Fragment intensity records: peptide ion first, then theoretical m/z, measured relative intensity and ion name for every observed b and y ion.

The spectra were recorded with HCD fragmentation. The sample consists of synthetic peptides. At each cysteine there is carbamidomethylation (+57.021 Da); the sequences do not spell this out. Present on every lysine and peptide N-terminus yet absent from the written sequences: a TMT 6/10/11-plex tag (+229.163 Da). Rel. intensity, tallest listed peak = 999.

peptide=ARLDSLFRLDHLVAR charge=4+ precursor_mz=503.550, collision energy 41
472.944 : 999 "b10^3+"
595.367 : 699 "y5"
343.213 : 669 "b4^2+"
175.119 : 420 "y1"
345.224 : 320 "y3"
458.309 : 280 "y4"
518.630 : 200 "b11^3+"
663.886 : 190 "y11^2+"
229.158 : 160 "b2^2+"
396.907 : 150 "b8^3+"
518.963 : 150 "y13^3+"
443.271 : 120 "b6^2+"
246.156 : 110 "y2"
556.325 : 100 "b12^3+"
708.912 : 100 "b10^2+"
516.806 : 80 "b7^2+"
710.394 : 80 "y6"
777.941 : 80 "y13^2+"
298.187 : 70 "y5^2+"
301.207 : 60 "b1"
613.026 : 60 "b14^3+"
777.441 : 60 "b11^2+"
386.729 : 50 "b5^2+"
563.828 : 50 "y9^2+"
620.370 : 50 "y10^2+"
721.399 : 40 "y12^2+"
823.478 : 40 "y7"
229.658 : 30 "y4^2+"
589.347 : 30 "b13^3+"
594.856 : 30 "b8^2+"
490.293 : 20 "y8^2+"
651.398 : 20 "b9^2+"
685.419 : 20 "b4"
885.536 : 20 "b6"
285.700 : 10 "b3^2+"
355.701 : 10 "y6^2+"

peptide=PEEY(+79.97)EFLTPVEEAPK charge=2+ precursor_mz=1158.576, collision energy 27
473.328 : 999 "y2"
998.572 : 899 "y7"
1217.533 : 420 "b7"
544.366 : 380 "y3"
1843.824 : 340 "b13"
1318.581 : 330 "b8"
376.276 : 320 "y1"
1099.620 : 240 "y8"
673.408 : 180 "y4"
957.380 : 180 "b5"
802.451 : 160 "y5"
1772.787 : 150 "b12"
1104.449 : 140 "b6"
585.308 : 130 "b3"
1212.704 : 130 "y9"
1359.772 : 130 "y10"
456.266 : 120 "b2"

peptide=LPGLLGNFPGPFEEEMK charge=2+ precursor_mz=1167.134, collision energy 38
343.254 : 999 "b1"
1292.639 : 919 "y9"
507.316 : 340 "y2"
610.413 : 340 "b4"
376.276 : 330 "y1"
765.401 : 220 "y4"
1138.565 : 220 "y7"
497.328 : 210 "b3"
636.359 : 210 "y3"
723.497 : 170 "b5"
1195.587 : 160 "y8"
1041.629 : 140 "b8"
1439.708 : 140 "y10"
646.823 : 120 "y9^2+"
780.518 : 90 "b6"
1610.772 : 90 "y12"
996.011 : 80 "y16^2+"
440.307 : 40 "b2"
1991.015 : 40 "y16"
720.358 : 30 "y10^2+"
1553.751 : 30 "y11"
1723.856 : 20 "y13"
1697.910 : 10 "b14"

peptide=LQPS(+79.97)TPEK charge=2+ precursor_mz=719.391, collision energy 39
471.313 : 999 "b2"
343.254 : 829 "b1"
602.371 : 539 "y3"
376.276 : 509 "y1"
703.419 : 120 "y4"
505.318 : 100 "y2"

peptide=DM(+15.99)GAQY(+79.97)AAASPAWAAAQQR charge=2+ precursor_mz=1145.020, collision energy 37
345.197 : 999 "b1"
998.517 : 919 "y9"
1085.549 : 559 "y10"
175.119 : 440 "y1"
1298.660 : 350 "y13"
573.310 : 340 "y5"
644.347 : 340 "y6"
1227.623 : 330 "y12"
1156.586 : 280 "y11"
502.273 : 260 "y4"
830.427 : 240 "y7"
748.350 : 160 "b5"
303.178 : 130 "y2"
620.291 : 120 "b4"
431.236 : 110 "y3"
1062.417 : 100 "b7"
1133.454 : 100 "b8"

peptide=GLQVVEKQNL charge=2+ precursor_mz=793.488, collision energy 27
727.940 : 999 "b9^2+"
670.919 : 839 "b8^2+"
528.334 : 599 "b3"
606.889 : 559 "b7^2+"
959.572 : 559 "y6"
627.403 : 480 "b4"
855.514 : 460 "b6"
726.471 : 410 "b5"
400.276 : 400 "b2"
731.461 : 380 "y4"
860.504 : 350 "y5"
1058.641 : 250 "y7"
1186.699 : 220 "y8"
287.192 : 190 "b1"

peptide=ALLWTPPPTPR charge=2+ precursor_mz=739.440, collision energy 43
414.291 : 999 "b2"
301.207 : 959 "b1"
527.375 : 809 "b3"
664.378 : 549 "y6"
713.455 : 270 "b4"
272.172 : 240 "y2"
814.502 : 240 "b5"
567.325 : 150 "y5"
951.505 : 130 "y8"
765.425 : 120 "y7"
175.119 : 100 "y1"
1064.589 : 90 "y9"
470.272 : 80 "y4"
1177.673 : 60 "y10"
284.166 : 20 "y5^2+"
332.692 : 10 "y6^2+"
373.219 : 10 "y3"

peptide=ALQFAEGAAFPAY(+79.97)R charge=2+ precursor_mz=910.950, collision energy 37
301.207 : 999 "b1"
542.350 : 799 "b3"
414.291 : 679 "b2"
175.119 : 559 "y1"
586.238 : 559 "y4"
932.403 : 390 "y8"
689.418 : 370 "b4"
1088.594 : 360 "b9"
1017.557 : 320 "b8"
760.456 : 270 "b5"
1132.482 : 270 "y10"
889.498 : 230 "b6"
1279.551 : 210 "y11"
733.307 : 200 "y5"
946.520 : 190 "b7"
1235.662 : 160 "b10"
804.344 : 150 "y6"
1520.693 : 120 "y13"
418.149 : 90 "y2"
875.381 : 80 "y7"
1061.445 : 80 "y9"
489.186 : 50 "y3"

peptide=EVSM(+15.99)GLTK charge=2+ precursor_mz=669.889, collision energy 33
359.213 : 999 "b1"
458.281 : 639 "b2"
376.276 : 509 "y1"
647.429 : 390 "y4"
477.323 : 370 "y2"
545.313 : 290 "b3"
881.496 : 190 "y6"
980.565 : 130 "y7"
590.407 : 100 "y3"
692.349 : 100 "b4"
862.454 : 100 "b6"
794.464 : 70 "y5"
963.502 : 60 "b7"
749.370 : 50 "b5"

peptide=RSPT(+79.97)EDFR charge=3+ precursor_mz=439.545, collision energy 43
322.187 : 999 "y2"
175.119 : 320 "y1"
193.639 : 180 "b1^2+"
437.214 : 70 "y3"
566.257 : 50 "y4"
237.155 : 40 "b2^2+"
386.271 : 30 "b1"

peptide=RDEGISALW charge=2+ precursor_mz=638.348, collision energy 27
536.303 : 999 "b8^2+"
479.761 : 529 "b7^2+"
205.097 : 250 "y1"
958.516 : 170 "b7"
1071.600 : 170 "b8"
318.181 : 140 "y2"
444.243 : 100 "b6^2+"
501.298 : 80 "b2"
630.341 : 60 "b3"
400.727 : 40 "b5^2+"
800.446 : 30 "b5"
887.478 : 30 "b6"
386.271 : 10 "b1"
476.250 : 10 "y4"

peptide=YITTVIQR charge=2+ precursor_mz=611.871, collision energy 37
708.413 : 999 "b4"
175.119 : 939 "y1"
807.481 : 869 "b5"
393.234 : 599 "b1"
830.509 : 559 "y7"
717.425 : 410 "y6"
920.565 : 340 "b6"
506.318 : 320 "b2"
607.365 : 310 "b3"
616.378 : 170 "y5"
303.178 : 120 "y2"
416.262 : 110 "y3"
515.330 : 70 "y4"